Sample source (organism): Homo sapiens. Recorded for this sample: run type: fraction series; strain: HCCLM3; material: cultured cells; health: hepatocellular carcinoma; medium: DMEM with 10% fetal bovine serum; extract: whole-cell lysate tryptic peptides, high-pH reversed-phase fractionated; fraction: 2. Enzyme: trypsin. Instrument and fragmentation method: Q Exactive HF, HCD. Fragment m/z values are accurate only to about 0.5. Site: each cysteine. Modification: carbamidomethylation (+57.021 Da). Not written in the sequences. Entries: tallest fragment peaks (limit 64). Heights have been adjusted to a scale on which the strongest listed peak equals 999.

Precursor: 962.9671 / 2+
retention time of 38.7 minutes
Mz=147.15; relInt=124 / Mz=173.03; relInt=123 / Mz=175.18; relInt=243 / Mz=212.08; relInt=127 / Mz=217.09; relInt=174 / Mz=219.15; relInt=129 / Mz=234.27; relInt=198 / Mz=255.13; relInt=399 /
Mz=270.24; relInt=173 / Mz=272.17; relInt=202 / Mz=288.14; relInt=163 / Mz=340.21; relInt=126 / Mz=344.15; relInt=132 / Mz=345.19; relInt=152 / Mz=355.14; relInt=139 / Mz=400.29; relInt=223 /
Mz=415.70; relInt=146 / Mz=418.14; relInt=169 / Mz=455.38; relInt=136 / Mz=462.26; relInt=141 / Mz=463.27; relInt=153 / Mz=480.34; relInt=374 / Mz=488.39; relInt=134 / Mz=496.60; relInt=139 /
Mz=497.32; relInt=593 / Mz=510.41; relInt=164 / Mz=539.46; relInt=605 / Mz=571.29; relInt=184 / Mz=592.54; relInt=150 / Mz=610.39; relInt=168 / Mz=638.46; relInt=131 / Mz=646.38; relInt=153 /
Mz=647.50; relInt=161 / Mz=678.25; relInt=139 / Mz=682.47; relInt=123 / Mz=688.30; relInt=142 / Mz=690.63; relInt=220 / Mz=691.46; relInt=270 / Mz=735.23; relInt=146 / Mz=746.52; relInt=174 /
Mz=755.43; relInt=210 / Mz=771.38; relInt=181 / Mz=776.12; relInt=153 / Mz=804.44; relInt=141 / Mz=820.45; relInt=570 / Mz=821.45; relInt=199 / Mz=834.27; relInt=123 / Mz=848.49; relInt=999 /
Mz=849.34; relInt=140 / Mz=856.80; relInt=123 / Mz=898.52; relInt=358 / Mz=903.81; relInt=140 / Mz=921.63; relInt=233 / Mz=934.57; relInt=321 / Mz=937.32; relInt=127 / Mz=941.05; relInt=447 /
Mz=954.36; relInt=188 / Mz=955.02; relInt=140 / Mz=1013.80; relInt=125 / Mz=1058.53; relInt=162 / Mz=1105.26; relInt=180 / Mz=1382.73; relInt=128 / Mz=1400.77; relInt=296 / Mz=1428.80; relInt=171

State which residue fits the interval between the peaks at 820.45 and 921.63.
The gap is 101.18, which matches threonine (T), residue mass 101.05.

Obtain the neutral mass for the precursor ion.
Neutral mass: 1923.920 Da; formula: (m/z − 1.00728) × 2.

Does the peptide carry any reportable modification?
Negative.

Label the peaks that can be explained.
y1 +R 175.18
y2 +P 272.17
y4 +GA 400.29
y5 +P 497.32
y6 +L 610.39
y8 +PL 820.45
y9 +T 921.63
y10^2 +R 539.46
y12^2 +TD 647.50
y14^2 +ES 755.43
b13 1428.80
y5-NH3 480.34
b2-H2O 212.08
y16^2 or b8 848.49
y8 isotope 821.45

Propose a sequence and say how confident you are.
NDGEESTDRTPLLPGAPR
Chance of being right: 99%

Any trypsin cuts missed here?
Yes; the enzyme missed 1, after R9.